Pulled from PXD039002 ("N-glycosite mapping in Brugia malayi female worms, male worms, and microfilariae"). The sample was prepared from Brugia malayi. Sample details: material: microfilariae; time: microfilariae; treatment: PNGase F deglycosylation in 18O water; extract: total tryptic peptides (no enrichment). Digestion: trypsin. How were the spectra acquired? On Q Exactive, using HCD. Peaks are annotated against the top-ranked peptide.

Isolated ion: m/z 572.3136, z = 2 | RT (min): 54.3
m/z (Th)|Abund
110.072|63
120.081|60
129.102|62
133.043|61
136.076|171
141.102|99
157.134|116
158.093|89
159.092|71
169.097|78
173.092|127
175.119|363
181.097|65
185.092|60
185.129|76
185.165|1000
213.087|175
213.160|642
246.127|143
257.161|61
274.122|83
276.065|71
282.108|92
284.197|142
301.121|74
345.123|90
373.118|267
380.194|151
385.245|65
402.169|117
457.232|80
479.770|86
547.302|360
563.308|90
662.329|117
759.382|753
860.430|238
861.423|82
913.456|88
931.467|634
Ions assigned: 175.119 y1 +R | 547.302 y4 +C(+57.02)IV | 662.329 y5 +D | 759.382 y6 +P | 380.194 y6^2 | 860.430 y7 +T | 931.467 y8 +A | 213.160 b2 +VL | 284.197 b3 +A | 385.245 b4 +T | 158.093 y1-NH3 | 257.161 y2-NH3 | 913.456 y8-H2O | 457.232 y8-H2O^2 | 185.165 a2 | 563.308 parent-H2O^2 | 157.134 int. LA-CO | 173.092 int. AT | 185.092 int. PD-CO | 185.129 int. LA | 213.087 int. PD | 246.127 int. C(+57.02)I-CO | 274.122 int. C(+57.02)I | 276.065 int. DC(+57.02) | 373.118 int. PDC(+57.02) | 133.043 Imm-C(cam)
Top candidate: VLATPDC(+57.02)IVR
Assignment confidence: 99%
Lower-ranked matches: none
Calculated mass: 1142.6118 Da | Precursor mass error: +0.8 ppm | Explained intensity: 83% | Precursor neutral mass: 1142.613 Da